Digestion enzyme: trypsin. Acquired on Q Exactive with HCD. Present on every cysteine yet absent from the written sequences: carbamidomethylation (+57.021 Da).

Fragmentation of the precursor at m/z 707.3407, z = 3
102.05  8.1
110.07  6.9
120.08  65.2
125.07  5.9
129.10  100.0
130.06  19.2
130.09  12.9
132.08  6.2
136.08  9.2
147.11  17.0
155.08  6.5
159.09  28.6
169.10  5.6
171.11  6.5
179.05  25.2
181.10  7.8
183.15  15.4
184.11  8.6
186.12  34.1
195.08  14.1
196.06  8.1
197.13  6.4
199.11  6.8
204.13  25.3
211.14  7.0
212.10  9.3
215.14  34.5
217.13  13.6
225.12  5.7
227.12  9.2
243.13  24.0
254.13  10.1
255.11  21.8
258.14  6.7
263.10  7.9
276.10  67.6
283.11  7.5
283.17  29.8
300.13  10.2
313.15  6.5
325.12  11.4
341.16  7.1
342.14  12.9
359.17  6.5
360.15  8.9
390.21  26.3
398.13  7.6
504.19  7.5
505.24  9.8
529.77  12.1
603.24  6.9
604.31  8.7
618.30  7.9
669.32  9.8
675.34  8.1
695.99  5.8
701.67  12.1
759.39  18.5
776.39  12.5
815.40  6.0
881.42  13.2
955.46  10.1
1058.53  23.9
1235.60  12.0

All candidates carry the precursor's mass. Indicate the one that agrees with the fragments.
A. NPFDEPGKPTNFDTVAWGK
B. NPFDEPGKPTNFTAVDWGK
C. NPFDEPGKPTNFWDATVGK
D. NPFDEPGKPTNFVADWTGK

Option B.

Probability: 99%
Annotation: imm(E) 102.05, imm(F) 120.08, y1-H2O 129.10, y1-NH3 130.09, y1 147.11, imm(W) 159.09, a2 184.11, y2-H2O 186.12, b2-NH3 195.08, y2 204.13, b2 212.10, internal PGK 283.17, internal PTN 313.15, b3-H2O 341.16, b3-NH3 342.14, b3 359.17, internal PFD 360.15, y3 390.21, y4 505.24, b5 603.24, y5 604.31, y11++ 618.30, y18+++ 669.32, y6 675.34, parent-NH3+++ 701.67, y14++ 759.39, y7 776.39, y15-NH3++ 815.40, y16++ 881.42, y11 1235.60